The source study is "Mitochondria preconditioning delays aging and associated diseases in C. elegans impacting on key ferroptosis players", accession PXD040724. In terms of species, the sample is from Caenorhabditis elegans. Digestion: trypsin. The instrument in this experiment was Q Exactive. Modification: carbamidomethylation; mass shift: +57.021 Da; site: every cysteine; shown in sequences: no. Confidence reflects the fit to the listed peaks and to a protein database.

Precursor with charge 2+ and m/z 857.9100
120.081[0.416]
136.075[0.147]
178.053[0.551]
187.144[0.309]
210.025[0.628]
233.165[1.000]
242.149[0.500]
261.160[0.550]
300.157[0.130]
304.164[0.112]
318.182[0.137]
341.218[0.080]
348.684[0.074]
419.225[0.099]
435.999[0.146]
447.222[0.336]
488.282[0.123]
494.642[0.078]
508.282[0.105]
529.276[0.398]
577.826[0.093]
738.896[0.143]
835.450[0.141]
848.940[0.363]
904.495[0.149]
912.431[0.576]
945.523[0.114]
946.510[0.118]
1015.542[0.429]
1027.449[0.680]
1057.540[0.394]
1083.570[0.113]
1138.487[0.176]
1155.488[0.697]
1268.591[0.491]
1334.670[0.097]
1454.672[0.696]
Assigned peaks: 304.164 y2 +ER; 488.282 y4 +AL; 912.431 y7 +CYT; 1027.449 y8 +D; 1155.488 y9 +Q; 1268.591 y10 +I; 1454.672 y12 +GE; 261.160 b2 +FI; 318.182 b3 +G; 447.222 b4 +E; 1138.487 y9-NH3; 233.165 a2; 242.149 internal IQ; 300.157 internal IGE; 120.081 imm. F; 136.075 imm. Y
Proposed peptide: FIGEIQDCYTALER
Probability correct: 99%
Modified residues: only the fixed ones
Molecular formula: C75H115N19O25S
Calculated mass: 1713.8032 Da
Error: +1.3 ppm
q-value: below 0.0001
From protein: Delta(3,5)-Delta(2,4)-dienoyl-CoA isomerase, mitochondrial (CELE_Y25C1A.13, Q9TYL2)
Residues: 117-130
Precursor neutral mass: 1713.805 Da